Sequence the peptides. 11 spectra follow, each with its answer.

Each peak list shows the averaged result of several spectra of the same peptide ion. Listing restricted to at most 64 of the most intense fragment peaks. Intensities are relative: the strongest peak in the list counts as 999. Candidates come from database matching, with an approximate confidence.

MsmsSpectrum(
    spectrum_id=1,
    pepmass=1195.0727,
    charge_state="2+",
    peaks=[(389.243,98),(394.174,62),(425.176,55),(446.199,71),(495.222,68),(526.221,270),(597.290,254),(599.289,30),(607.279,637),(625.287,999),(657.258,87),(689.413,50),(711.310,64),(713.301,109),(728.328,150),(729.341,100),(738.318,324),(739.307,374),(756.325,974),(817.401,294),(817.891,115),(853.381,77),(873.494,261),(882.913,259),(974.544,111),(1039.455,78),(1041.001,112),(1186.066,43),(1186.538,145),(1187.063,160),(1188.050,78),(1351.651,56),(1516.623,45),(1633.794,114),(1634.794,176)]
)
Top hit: YFNTVMPGQDFDTPSTTVIQK
Reliability: 0.90
Calculated mass: 2388.1308 Da | Backbone bonds with an ion: 9 of 20
Peak labels:
ion	m/z
b_3	425.176
internal NTVM	446.199
b_4	526.221
a_5	597.290
b_5-H2O	607.279
b_5	625.287
y_6	689.413
a_6	728.328
a_6 iso1	729.341
b_6-H2O	738.318
b_6-NH3	739.307
b_6	756.325
y_15^2+	817.401
y_15^2+ iso1	817.891
b_7	853.381
y_8	873.494
y_16^2+	882.913
y_9	974.544
prec-H2O^2+	1186.066
prec-NH3^2+	1186.538
y_12	1351.651
b_13	1516.623
y_15	1633.794
y_15 iso1	1634.794

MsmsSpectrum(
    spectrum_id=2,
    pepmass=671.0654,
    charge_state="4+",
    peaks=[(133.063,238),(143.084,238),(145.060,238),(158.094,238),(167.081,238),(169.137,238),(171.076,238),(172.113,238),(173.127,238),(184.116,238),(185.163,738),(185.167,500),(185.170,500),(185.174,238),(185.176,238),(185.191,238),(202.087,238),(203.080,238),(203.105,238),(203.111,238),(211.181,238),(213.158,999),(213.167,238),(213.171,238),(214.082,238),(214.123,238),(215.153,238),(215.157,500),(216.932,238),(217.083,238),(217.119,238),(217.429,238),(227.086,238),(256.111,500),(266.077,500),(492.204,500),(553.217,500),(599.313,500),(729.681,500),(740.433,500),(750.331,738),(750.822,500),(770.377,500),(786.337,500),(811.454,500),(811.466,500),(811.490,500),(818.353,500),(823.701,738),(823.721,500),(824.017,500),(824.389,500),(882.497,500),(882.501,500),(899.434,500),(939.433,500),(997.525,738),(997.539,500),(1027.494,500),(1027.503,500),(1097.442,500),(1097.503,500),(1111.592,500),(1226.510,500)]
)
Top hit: VLEERLAADNAGDTEASPRGHGTAED
Reliability: 0.90
Calculated mass: 2680.2325 Da | Backbone bonds with an ion: 11 of 25
Peak labels:
ion	m/z
a_2	185.167
b_2	213.158
y_5	492.204
b_6	740.433
y_15^2+	750.331
y_15^2+ iso1	750.822
b_7	811.466
y_24^3+	823.701
y_8-H2O	824.389
b_8	882.501
y_9	939.433
b_9	997.525
y_11	1097.503
b_10	1111.592
y_12	1226.510

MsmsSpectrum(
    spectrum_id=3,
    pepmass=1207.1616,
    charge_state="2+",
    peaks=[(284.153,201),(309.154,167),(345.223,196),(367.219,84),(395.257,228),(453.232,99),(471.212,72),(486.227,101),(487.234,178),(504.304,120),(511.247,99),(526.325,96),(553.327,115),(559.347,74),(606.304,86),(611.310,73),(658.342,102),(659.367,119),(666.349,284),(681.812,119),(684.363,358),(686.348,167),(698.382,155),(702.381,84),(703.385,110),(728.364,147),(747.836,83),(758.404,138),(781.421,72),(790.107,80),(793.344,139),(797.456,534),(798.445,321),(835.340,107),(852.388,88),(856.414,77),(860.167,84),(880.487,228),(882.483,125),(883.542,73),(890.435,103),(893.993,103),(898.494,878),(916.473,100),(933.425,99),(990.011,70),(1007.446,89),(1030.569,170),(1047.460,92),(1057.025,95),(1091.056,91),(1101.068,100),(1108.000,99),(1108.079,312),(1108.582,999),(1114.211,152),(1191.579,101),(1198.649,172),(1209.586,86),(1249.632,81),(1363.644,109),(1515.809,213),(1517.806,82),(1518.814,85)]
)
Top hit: VVPVASMLTPNQFEVELLTGLR
Reliability: 0.90
Calculated mass: 2412.3087 Da | Backbone bonds with an ion: 8 of 21
Peak labels:
ion	m/z
y_3	345.223
b_4	395.257
internal PVASM	486.227
b_6	553.327
y_5	559.347
b_7-H2O	666.349
b_7	684.363
y_13^2+	758.404
b_8	797.456
b_8 iso1	798.445
b_9-H2O	880.487
b_9	898.494
y_20^2+	1108.079
prec-NH3^2+	1198.649
y_13	1515.809

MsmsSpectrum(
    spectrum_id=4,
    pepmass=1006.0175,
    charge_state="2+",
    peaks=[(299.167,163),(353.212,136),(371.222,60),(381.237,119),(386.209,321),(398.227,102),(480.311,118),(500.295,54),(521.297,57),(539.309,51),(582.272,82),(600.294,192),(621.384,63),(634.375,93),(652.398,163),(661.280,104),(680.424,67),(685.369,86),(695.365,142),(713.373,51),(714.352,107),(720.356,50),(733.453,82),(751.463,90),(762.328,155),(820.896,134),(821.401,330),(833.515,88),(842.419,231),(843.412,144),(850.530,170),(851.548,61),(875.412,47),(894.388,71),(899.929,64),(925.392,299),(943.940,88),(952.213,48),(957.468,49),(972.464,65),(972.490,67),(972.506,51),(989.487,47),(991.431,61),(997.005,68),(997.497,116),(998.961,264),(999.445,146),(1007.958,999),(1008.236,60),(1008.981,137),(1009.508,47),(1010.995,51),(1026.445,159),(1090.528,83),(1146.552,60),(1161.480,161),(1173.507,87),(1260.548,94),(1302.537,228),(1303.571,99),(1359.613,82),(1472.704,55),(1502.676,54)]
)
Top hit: VLSAPALVVGNSEDC[+57.0215]IPNR
Reliability: 0.90
Calculated mass: 2010.0204 Da | Backbone bonds with an ion: 7 of 18
Peak labels:
ion	m/z
b_4-H2O	353.212
b_4	371.222
y_3	386.209
internal PALVV	480.311
b_6-H2O	521.297
b_6	539.309
b_7	652.398
b_8-H2O	733.453
b_8	751.463
y_15^2+	820.896
b_9	850.530
y_17^2+	899.929
prec-H2O^2+	997.005
prec-NH3^2+	997.497
y_10	1161.480
y_11	1260.548
y_12	1359.613
y_13	1472.704

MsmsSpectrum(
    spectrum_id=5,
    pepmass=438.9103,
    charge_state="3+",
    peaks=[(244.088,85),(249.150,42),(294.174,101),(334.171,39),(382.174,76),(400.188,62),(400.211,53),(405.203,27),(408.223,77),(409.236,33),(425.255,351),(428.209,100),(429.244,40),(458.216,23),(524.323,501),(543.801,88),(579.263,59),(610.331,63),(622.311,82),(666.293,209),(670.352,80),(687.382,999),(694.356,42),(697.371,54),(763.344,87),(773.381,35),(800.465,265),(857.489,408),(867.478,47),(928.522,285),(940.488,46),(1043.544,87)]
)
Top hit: TVADAGLYVHLR
Reliability: 0.99
Calculated mass: 1313.7092 Da | Backbone bonds with an ion: 7 of 11
Peak labels:
ion	m/z
internal DAG	244.088
internal GLY	334.171
internal YVH	400.188
internal AGLY	405.203
y_3	425.255
y_7^2+	429.244
b_5	458.216
y_4	524.323
y_5-NH3	670.352
y_5	687.382
y_6	800.465
y_7	857.489
y_8	928.522
y_9	1043.544

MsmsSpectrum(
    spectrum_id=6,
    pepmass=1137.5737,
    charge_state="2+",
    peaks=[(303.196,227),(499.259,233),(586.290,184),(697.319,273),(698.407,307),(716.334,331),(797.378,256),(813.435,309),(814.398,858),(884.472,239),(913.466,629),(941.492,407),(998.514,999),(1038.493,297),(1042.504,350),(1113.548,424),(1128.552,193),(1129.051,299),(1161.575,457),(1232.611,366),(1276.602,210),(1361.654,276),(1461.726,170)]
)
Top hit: VVWNSEVVEAYGGADGGPLAGVK
Reliability: 0.99
Calculated mass: 2273.1328 Da | Backbone bonds with an ion: 13 of 22
Peak labels:
ion	m/z
y_3	303.196
b_4	499.259
b_5	586.290
b_6-H2O	697.319
y_8	698.407
b_7-NH3	797.378
y_9	813.435
b_7	814.398
y_10	884.472
b_8	913.466
y_11	941.492
y_12	998.514
y_21^2+	1038.493
b_9	1042.504
b_10	1113.548
prec-H2O^2+	1128.552
prec-NH3^2+	1129.051
y_13	1161.575
y_14	1232.611
b_11	1276.602
y_15	1361.654

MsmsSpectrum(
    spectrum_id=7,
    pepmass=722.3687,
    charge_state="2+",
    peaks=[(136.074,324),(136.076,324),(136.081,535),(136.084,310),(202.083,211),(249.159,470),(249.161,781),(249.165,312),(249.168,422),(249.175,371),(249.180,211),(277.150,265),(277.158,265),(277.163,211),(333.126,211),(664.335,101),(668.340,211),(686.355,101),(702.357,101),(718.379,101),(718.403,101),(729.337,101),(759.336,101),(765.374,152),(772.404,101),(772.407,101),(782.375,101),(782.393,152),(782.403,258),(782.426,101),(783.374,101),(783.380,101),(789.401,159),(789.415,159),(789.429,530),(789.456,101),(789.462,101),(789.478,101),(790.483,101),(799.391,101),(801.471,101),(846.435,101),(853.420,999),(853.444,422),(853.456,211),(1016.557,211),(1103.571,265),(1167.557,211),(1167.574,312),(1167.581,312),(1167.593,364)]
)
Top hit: YISNIANM[+15.9949]LNFK
Reliability: 0.90
Calculated mass: 1442.7228 Da | Backbone bonds with an ion: 4 of 11
Peak labels:
ion	m/z
immonium Y	136.076
a_2	249.159
b_2	277.158
internal ANM[+15.9949]	333.126
y_5	668.340
y_6-CH4SO	718.379
y_6-NH3	765.374
y_6	782.393
y_7-CH4SO	789.429
y_7	853.420
y_9-CH4SO	1016.557
y_10-CH4SO	1103.571
y_10	1167.581

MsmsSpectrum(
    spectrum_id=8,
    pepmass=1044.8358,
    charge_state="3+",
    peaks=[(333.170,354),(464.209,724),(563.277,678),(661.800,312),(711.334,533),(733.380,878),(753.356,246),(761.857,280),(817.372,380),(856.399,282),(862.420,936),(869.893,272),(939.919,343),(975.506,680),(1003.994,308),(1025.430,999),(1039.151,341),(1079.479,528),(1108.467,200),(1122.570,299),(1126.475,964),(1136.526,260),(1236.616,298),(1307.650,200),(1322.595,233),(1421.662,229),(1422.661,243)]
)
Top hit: VGPPEDDSDITPVVTESSANFIEGLVMDAK
Reliability: 0.90
Calculated mass: 3131.4856 Da | Backbone bonds with an ion: 13 of 29
Peak labels:
ion	m/z
y_3	333.170
y_4	464.209
y_5	563.277
y_7	733.380
y_16^2+	856.399
y_8	862.420
y_9	975.506
y_19^2+	1003.994
b_10	1025.430
prec-NH3^3+	1039.151
b_11-H2O	1108.467
y_10	1122.570
b_11	1126.475
y_11	1236.616
y_12	1307.650
b_13	1322.595
b_14	1421.662
b_14 iso1	1422.661

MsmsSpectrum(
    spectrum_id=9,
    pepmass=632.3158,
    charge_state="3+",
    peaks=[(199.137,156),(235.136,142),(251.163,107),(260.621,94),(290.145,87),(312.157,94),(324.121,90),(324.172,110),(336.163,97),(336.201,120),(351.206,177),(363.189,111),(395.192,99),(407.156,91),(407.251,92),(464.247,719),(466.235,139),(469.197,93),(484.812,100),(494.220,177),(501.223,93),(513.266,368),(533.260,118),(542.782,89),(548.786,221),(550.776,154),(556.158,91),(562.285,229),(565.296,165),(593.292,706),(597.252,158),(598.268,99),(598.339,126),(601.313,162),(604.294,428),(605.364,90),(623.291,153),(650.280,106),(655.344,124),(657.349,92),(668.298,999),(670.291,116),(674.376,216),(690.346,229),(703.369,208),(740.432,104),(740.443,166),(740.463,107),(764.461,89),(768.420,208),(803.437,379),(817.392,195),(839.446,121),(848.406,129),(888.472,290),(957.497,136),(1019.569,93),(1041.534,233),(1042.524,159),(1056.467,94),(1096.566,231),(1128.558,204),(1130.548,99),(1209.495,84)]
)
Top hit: YVVVHGIASDSVASM[+15.9949]TSR
Reliability: 0.99
Calculated mass: 1893.9255 Da | Backbone bonds with an ion: 10 of 17
Peak labels:
ion	m/z
a_2	235.136
internal VVH	336.201
y_3	363.189
internal ASM[+15.9949]T	407.156
y_5-CH4SO	533.260
y_5	597.252
b_5	598.339
y_6-CH4SO	604.294
y_6-H2O	650.280
b_6	655.344
y_6	668.298
y_7-CH4SO	703.369
a_7	740.443
b_7	768.420
b_16^2+	817.392
b_8	839.446
b_10	1041.534
b_10 iso1	1042.524
y_10	1056.467
b_11	1128.558

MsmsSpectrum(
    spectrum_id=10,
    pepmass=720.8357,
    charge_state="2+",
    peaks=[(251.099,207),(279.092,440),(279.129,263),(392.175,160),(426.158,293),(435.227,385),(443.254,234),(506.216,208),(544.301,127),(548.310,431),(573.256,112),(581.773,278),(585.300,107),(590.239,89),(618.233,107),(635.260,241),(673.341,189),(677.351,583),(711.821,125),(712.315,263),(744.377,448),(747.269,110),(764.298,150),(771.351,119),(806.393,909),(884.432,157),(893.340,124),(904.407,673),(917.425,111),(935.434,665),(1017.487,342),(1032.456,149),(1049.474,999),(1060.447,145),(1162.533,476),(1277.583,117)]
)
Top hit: YDINEEELRPY
Reliability: 0.99
Calculated mass: 1439.6569 Da | Backbone bonds with an ion: 9 of 10
Peak labels:
ion	m/z
a_2	251.099
b_2	279.092
y_2	279.129
b_3	392.175
y_3	435.227
b_4	506.216
y_4	548.310
b_9-NH3^2+	573.256
b_5-NH3	618.233
b_5	635.260
y_5	677.351
prec-H2O^2+	711.821
prec-NH3^2+	712.315
b_6-NH3	747.269
b_6	764.298
y_6	806.393
b_7	893.340
y_7-H2O	917.425
y_7	935.434
y_8-NH3	1032.456
y_8	1049.474
y_10	1277.583

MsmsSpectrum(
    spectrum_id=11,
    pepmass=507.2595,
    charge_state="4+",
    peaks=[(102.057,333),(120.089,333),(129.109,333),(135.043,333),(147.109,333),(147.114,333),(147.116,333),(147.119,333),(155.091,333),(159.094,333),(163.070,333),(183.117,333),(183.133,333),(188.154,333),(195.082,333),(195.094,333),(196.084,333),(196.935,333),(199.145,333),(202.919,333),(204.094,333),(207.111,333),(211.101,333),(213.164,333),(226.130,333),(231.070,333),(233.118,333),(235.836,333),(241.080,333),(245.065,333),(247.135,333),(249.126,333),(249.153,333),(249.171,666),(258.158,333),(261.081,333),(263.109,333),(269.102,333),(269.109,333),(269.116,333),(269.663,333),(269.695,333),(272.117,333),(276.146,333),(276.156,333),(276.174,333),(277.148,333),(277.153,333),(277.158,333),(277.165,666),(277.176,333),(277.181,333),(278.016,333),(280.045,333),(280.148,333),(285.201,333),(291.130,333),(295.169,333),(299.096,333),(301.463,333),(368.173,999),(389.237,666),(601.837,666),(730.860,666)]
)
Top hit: VMHVVEEDADKAEALIEK
Reliability: 0.90
Calculated mass: 2025.0089 Da | Backbone bonds with an ion: 6 of 17
Peak labels:
ion	m/z
immonium E	102.057
y_1	147.114
y_2	276.156
b_3	368.173
y_3	389.237
y_11^2+	601.837
y_13^2+	730.860

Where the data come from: organism=Zea mays. Fragmentation by CID.